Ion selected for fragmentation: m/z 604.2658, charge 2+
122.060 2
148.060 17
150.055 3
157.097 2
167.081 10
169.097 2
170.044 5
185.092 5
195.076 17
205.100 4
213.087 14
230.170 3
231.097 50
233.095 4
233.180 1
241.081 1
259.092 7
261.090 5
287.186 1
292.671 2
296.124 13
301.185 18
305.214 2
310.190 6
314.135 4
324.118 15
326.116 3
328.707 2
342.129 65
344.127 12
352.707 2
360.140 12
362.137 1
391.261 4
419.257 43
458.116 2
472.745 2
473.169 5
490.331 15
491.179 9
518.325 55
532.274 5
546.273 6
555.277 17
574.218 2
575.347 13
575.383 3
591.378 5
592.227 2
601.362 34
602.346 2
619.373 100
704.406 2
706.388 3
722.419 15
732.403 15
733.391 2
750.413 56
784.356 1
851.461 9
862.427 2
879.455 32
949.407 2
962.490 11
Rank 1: [TMTpro]-NVTMET[Phospho]E - 99%
Modified residues: a TMTpro tag on the N-terminus and phosphorylation on T6
Chemical formula: C40[13C]7H80N9[15N]2O21PS
Error: +0.5 ppm
Intensity explained: 68%
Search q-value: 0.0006
Source protein: Signal recognition particle 9 kDa protein (SRP9, P49458)
Protein positions: 80-86
Protein's organism: Homo sapiens
Peak identities: 148.060 = y1, 205.100 = internal-TM-28, 231.097 = y2-98, 233.095 = internal-TM, 261.090 = internal-ME, 305.214 = whole tag, 344.127 = internal-TME-18, 360.140 = y3-98, 362.137 = internal-TME, 391.261 = a1, 419.257 = b1, 458.116 = y3, 490.331 = a2, 491.179 = y4-98, 518.325 = b2, 555.277 = prec-98^2+, 591.378 = a3, 592.227 = y5-98, 601.362 = b3-18, 602.346 = b3-17, 619.373 = b3, 722.419 = a4, 732.403 = b4-18, 733.391 = b4-17, 750.413 = b4, 851.461 = a5, 862.427 = b5-17, 879.455 = b5, 962.490 = b6-98

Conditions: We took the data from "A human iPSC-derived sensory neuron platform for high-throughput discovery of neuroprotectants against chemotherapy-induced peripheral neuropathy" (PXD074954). The specimen is from Homo sapiens. SDS lysis, reduction/alkylation, methanol/chloroform precipitation, Lys-C/trypsin digestion, Fe-NTA phosphopeptide enrichment, TMTpro 18plex labelling, high-pH reversed-phase fractionation into 24 fractions, LC-MS/MS on Orbitrap Ascend. Conditions of this sample: run type: fraction series; extract: Fe-NTA phosphopeptide enrichment; fraction: 7. Digest: trypsin. The fragmentation method was HCD, and the measurements were made on Orbitrap Ascend.